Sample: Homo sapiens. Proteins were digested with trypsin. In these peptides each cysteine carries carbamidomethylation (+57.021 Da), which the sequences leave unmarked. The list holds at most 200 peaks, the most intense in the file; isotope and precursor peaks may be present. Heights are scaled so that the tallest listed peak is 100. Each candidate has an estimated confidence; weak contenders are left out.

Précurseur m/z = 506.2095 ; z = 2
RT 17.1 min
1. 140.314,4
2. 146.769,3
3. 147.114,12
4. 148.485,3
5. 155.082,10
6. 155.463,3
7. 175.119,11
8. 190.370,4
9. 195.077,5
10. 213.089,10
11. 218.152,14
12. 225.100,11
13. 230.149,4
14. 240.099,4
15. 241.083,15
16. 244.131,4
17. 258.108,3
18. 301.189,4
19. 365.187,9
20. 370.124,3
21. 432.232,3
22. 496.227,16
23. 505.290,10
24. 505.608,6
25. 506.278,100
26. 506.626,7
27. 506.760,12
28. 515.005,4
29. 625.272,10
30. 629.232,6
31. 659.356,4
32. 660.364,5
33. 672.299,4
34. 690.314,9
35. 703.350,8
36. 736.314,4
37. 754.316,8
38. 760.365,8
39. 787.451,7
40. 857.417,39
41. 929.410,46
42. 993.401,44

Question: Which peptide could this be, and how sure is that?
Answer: QEEEMM[Oxidation]AK - 90%; QEEEM[Oxidation]MAK - 5%
Same sequence; the site is what is uncertain.

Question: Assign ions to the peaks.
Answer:
147.114  y1
218.152  y2
240.099  b2-H2O
241.083  b2-NH3
258.108  b2
301.189  y3-CH4SO
365.187  y3
370.124  b3-NH3
432.232  y4-CH4SO
496.227  y4
625.272  y5
629.232  b5-H2O
690.314  y6-CH4SO
754.316  y6

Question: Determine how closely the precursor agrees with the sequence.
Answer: Referenced to the computed m/z of 506.2097, the error is -0.4 ppm.

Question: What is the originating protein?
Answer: Myosin-9 (MYH9, P35579), residues 843 to 850.

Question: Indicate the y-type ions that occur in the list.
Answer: y1, y2, y3, y4, y5 and y6.

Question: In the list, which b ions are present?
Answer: b2.